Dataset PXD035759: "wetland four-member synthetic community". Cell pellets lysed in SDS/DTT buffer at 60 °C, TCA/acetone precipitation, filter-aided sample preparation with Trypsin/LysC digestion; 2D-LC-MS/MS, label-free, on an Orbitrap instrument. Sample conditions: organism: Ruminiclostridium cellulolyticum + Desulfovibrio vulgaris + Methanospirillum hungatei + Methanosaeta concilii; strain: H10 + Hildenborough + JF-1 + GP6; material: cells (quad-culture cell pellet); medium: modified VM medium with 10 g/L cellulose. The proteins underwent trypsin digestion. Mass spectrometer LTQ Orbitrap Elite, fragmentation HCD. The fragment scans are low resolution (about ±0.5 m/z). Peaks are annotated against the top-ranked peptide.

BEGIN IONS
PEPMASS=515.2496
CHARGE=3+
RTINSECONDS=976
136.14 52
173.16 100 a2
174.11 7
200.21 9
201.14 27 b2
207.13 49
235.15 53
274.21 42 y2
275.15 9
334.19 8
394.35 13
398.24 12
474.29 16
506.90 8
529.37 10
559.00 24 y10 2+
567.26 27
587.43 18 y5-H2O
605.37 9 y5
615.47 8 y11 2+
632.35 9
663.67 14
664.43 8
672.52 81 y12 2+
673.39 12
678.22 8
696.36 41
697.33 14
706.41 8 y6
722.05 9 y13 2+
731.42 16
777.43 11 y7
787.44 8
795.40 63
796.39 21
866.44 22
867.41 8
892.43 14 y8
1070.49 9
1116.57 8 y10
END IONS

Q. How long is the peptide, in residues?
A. It has 14 residues.

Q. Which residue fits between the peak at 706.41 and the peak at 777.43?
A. Observed 71.02, residue mass 71.04, matched to alanine (A).

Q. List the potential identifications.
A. TVNLSHDATTDDVR (0.99)

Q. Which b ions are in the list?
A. b2.